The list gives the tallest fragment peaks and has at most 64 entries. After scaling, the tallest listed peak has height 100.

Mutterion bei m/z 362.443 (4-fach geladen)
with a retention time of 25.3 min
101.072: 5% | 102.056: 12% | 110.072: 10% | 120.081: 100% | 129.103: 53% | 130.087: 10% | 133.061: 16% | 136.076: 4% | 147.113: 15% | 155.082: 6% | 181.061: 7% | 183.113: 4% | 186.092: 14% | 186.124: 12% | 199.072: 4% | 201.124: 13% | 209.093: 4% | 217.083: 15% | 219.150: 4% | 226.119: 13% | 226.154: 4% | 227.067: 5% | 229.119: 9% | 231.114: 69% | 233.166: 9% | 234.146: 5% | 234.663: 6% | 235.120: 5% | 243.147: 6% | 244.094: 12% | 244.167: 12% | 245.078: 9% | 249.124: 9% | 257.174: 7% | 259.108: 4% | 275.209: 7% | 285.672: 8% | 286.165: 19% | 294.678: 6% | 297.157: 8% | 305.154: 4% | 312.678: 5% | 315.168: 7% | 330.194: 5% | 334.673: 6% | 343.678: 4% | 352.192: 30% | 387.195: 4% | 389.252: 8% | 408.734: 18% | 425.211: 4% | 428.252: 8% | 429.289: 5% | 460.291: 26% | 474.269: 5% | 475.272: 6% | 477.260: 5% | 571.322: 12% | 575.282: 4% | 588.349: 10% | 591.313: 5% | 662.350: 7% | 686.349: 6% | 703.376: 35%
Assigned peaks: 147.113 y1 +K | 234.146 y2 +S | 591.313 y5 +NDK | 662.350 y6 +A | 186.124 b2 +GK | 315.168 b3 +E | 428.252 b4 +L | 129.103 y1-H2O | 130.087 y1-NH3 | 387.195 y7-H2O(2+) | 297.157 b3-H2O | 102.056 immonium E
Peptide call: GKELLDEANDKSK
Probability: 90%
Calculated mass: 1445.7362 Da
Bonds covered: 7 of 12
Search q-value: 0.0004
From protein: Mitochondrial outer membrane protein OM14 C-terminal domain-containing protein (CAALFM_C101490WA, Q5A8Z9)

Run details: The biological source of the sample is Candida albicans. Sample details: material: isolated mitochondria; extract: FASP trypsin digest. Protein cleavage by trypsin. Acquired on LTQ Orbitrap Elite with HCD.